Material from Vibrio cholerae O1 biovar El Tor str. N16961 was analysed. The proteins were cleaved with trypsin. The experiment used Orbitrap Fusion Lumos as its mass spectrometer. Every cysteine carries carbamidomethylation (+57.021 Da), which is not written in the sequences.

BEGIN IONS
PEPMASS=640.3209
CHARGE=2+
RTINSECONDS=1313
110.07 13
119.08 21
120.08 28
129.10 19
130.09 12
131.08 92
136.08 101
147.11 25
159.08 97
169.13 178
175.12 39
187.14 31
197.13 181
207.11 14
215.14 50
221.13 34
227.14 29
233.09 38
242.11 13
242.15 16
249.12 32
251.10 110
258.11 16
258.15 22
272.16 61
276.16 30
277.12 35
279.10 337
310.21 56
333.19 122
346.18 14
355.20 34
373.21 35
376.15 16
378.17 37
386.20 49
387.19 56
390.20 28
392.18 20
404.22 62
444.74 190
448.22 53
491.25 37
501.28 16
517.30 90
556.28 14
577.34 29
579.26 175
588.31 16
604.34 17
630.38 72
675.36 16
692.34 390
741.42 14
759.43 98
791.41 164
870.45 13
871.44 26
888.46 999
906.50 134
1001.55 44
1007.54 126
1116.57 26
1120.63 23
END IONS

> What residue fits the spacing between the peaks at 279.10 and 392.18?
Gap: 113.08 | Match: leucine or isoleucine (L/I) | Residue mass: 113.08

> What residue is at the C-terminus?
It is arginine (R).

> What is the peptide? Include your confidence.
1) YDIPVIMDSAR 0.99

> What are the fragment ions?
mz,ion
175.12,y1
333.19,y3
448.22,y4
579.26,y5
692.34,y6
791.41,y7
888.46,y8
444.74,y8(2+)
1001.55,y9
1116.57,y10
279.10,b2
392.18,b3
588.31,b5
870.45,y8-H2O
871.44,y8-NH3
251.10,a2
169.13,int(PV-CO)
197.13,int(PV)
310.21,int(IPV)
556.28,int(PVIMD)
136.08,immonium Y
Likely interfering peptide: SALTFEIIQEK, charge 2, m/z 639.85; its peaks: y1 147.11, b2 159.08, b3 272.16, y2 276.16, b4 373.21, y3 404.22, y4 517.30, y5 630.38, y6 759.43, y7 906.50, y8 1007.54, y9 1120.63